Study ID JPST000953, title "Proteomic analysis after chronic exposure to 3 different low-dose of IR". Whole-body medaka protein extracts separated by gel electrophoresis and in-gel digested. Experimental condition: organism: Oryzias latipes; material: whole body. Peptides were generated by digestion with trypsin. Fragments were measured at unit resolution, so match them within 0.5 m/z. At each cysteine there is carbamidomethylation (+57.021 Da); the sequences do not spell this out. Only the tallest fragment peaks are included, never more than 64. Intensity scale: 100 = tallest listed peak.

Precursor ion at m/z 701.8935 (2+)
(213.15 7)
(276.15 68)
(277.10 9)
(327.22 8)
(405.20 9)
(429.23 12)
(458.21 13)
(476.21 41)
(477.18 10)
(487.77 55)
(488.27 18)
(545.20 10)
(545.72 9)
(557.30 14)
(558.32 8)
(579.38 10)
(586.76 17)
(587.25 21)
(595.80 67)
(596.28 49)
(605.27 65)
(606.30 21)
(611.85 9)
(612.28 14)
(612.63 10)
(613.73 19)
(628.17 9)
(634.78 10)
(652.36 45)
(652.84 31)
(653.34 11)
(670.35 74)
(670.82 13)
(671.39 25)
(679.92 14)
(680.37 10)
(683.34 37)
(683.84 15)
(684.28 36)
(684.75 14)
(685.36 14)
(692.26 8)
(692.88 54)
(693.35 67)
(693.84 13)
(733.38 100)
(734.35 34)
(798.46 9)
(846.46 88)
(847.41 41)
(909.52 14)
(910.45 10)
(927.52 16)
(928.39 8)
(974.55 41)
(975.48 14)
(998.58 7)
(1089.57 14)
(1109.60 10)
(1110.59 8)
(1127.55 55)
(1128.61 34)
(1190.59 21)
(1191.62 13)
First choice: VLTDKLKEAETR (firm)
Modified residues: none; Chemical formula: C60H107N17O21; Bond coverage: 10 of 11; Measured neutral mass: 1401.772 Da; Stretches of unproven order: T11-R12
Matched peaks:
213.15 → b2
276.15 → y2
405.20 → y3
429.23 → b4
458.21 → y4-H2O
476.21 → y4
477.18 → y4 iso1
487.77 → y8^2
545.20 → y9^2
557.30 → b5
587.25 → y5-H2O
595.80 → y10^2
605.27 → y5
606.30 → y5 iso1
652.84 → y11^2
670.35 → b6
693.35 → p-H2O^2
733.38 → y6
734.35 → y6 iso1
798.46 → b7
846.46 → y7
847.41 → y7 iso1
909.52 → b8-H2O
910.45 → b8-H2O iso1
927.52 → b8
928.39 → b8 iso1
974.55 → y8
975.48 → y8 iso1
998.58 → b9
1089.57 → y9
1109.60 → b10-H2O
1127.55 → b10
1128.61 → b10 iso1
1190.59 → y10
1191.62 → y10 iso1